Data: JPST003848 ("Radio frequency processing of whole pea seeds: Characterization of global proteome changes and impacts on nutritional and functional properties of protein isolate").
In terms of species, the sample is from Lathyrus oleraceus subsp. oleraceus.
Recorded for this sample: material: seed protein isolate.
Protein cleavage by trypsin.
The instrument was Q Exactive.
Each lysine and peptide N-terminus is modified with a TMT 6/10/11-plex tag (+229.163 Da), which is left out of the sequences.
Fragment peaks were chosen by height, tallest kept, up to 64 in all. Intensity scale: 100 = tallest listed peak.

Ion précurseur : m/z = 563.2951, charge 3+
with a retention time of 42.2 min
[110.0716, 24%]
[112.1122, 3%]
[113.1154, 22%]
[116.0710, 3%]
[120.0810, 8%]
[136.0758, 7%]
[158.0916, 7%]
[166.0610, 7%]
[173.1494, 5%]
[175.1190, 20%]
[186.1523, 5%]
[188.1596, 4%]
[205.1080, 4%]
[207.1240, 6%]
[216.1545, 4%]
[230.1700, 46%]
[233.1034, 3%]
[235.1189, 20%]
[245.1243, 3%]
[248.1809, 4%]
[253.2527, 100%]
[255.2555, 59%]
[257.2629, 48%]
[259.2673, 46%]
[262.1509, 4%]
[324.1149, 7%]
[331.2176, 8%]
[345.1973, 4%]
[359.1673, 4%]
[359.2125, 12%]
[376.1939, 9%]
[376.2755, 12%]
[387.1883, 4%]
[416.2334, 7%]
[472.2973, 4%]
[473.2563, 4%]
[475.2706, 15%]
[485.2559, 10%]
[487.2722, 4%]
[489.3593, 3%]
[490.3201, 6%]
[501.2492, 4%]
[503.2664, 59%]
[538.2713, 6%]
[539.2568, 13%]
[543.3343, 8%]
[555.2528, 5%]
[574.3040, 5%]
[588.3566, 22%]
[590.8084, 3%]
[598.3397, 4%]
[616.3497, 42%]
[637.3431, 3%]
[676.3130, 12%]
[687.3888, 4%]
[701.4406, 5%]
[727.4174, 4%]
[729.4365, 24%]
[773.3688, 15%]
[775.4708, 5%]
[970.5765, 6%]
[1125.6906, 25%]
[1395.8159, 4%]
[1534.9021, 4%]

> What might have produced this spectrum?
EGSLWLPHYNSR
Probability: 0.95

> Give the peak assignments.
503.2664: b3, 230.1700: tag ion, 616.3497: b4, 110.0716: imm. H, 588.3566: a4, 175.1190: y1, 773.3688: y6, 475.2706: a3, 539.2568: y4, 676.3130: y5, 359.2125: b1, 485.2559: b3-H2O, 376.1939: y3, 331.2176: a1, 136.0758: imm. Y, 416.2334: b2, 158.0916: y1-NH3, 598.3397: b4-H2O, 359.1673: y3-NH3, 262.1509: y2, 387.1883: y6 2+, 245.1243: y2-NH3

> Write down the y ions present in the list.
y1, y2, y3, y4, y5 and y6.

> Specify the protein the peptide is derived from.
Provicilin (P02855, Pisum sativum), residues 107 to 118.